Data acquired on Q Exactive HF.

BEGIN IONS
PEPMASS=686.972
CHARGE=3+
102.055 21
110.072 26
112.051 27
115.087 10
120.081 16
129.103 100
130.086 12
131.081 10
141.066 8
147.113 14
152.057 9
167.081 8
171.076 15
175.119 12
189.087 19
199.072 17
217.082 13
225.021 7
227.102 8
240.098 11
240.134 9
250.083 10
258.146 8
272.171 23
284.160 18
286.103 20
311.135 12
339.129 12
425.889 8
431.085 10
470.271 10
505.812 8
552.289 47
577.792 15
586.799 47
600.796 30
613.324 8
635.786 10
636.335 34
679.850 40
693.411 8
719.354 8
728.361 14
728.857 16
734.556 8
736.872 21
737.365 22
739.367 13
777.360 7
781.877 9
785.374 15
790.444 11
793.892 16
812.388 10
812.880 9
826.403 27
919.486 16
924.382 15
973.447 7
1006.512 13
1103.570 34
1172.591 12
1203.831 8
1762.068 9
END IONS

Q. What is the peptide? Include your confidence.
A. {"ESSANNSVS[Phospho]PSESLRASEK": 0.99}

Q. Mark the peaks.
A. 147.113 y1, 790.444 y7, 919.486 y8, 1006.512 y9, 1103.570 y10, 552.289 y10++, 635.786 y11++, 217.082 b2, 129.103 y1-H2O, 130.086 y1-NH3, 258.146 y2-H2O, 1172.591 y11-H3PO4, 586.799 y11-H3PO4++, 636.335 y12-H3PO4++, 679.850 y13-H3PO4++, 736.872 y14-H3PO4++, 793.892 y15-H3PO4++, 199.072 b2-H2O, 286.103 b3-H2O, 102.055 a1, 189.087 a2, 737.365 y14-H3PO4++ isotope

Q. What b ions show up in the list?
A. b2.

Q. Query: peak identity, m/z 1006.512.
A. The peak at m/z 1006.512 is assigned to y9, which represents the last 9 residues (SESLRASEK), charge 1+.

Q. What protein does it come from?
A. Transducin-like enhancer protein 3 (TLE3, Q04726), residues 195 to 213.

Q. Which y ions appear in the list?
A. y1, y7, y8, y9, y10 and y11.